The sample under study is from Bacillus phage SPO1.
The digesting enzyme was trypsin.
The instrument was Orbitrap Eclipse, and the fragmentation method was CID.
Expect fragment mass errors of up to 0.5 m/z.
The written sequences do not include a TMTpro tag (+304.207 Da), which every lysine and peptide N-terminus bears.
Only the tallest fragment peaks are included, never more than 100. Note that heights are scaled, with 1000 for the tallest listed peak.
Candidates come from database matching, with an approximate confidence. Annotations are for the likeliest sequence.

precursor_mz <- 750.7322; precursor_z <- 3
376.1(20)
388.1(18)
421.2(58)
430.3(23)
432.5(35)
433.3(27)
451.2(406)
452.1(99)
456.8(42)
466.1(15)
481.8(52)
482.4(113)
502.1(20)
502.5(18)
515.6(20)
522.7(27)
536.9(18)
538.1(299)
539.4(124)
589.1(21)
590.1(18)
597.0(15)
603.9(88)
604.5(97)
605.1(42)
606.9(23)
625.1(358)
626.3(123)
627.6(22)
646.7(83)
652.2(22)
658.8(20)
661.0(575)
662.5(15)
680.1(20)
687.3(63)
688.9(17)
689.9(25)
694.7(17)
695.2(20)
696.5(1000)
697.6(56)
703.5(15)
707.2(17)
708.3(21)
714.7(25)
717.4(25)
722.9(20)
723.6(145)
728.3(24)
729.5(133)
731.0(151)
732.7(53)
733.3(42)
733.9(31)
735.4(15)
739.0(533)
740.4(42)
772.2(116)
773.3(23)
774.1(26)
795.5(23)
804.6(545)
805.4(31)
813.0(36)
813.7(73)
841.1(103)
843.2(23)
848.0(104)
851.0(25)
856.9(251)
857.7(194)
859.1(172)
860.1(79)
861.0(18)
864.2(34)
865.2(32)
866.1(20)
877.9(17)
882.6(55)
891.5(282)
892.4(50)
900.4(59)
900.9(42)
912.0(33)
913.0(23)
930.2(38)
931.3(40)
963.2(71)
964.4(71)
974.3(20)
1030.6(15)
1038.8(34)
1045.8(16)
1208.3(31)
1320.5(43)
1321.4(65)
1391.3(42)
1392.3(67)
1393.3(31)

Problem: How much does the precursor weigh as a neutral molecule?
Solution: 2249.175 Da, found by subtracting 1.00728 from the m/z and multiplying the difference by 3.

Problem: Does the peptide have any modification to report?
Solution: Yes. Modification entry: oxidation on M2 and oxidation on M12.

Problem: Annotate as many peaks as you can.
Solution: {"451.2": "y1", "452.1": "y1 isotope", "482.4": "b6++", "538.1": "y2", "604.5": "b8++", "625.1": "y3", "626.3": "y3 isotope", "661.0": "b9++", "696.5": "b10++", "731.0": "b11-H2O++", "733.3": "b4-H2O", "772.2": "y4", "773.3": "y4 isotope", "804.6": "b12-H2O++", "841.1": "y5-H2O", "848.0": "b13-H2O++", "856.9": "b13++", "859.1": "y5", "860.1": "y5 isotope", "864.2": "b5", "891.5": "b14-H2O++", "900.4": "b14++", "930.2": "y6", "1320.5": "b9"}

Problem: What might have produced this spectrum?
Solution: DM[Oxidation]LALVDELASM[Oxidation]SSK
Posterior probability: 0.99

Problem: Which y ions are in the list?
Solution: y1, y2, y3, y4, y5 and y6.

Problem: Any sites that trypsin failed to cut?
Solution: None.

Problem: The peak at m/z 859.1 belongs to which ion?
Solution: The annotation at m/z 859.1 is y5, which stands for the last 5 residues (SMSSK), charge 1+.